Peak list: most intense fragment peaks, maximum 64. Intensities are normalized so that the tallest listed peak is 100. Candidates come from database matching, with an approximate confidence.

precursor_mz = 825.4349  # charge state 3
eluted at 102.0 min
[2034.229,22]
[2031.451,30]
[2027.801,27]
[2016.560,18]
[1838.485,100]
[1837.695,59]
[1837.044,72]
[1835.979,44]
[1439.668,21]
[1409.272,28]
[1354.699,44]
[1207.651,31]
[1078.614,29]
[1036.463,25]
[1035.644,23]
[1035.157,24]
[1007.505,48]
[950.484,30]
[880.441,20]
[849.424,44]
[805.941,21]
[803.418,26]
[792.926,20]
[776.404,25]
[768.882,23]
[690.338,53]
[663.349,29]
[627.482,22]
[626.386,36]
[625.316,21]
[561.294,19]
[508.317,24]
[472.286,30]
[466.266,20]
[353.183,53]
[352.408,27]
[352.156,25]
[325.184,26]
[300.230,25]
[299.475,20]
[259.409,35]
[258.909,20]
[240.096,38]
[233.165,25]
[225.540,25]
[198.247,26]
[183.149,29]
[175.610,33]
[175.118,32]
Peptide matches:
* [-17.0265]-QQLLTLRELEM[+15.9949]IGFIENNVSK, 0.99
Mods: cyclisation to pyroglutamate on the N-terminus and oxidation on M11
Elemental formula: C109H180N28O35S
Intensity explained: 28%
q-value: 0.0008
Observed mass: 2473.283 Da
Order not fixed by the main ion series: Q1-Q2, T5-L9, N17-K21
Fragment matches: 561.294 -> y5, 690.338 -> y6, 803.418 -> y7, 950.484 -> y8, 1007.505 -> y9, 240.096 -> b2, 353.183 -> b3, 466.266 -> b4, 1078.614 -> b9, 1207.651 -> b10, 1354.699 -> b11, 625.316 -> y11-18(2+), 325.184 -> a3

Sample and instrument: The sample derives from Homo sapiens. Protein digestion was performed with trypsin. MS instrument: Q Exactive HF-X | fragmentation: HCD.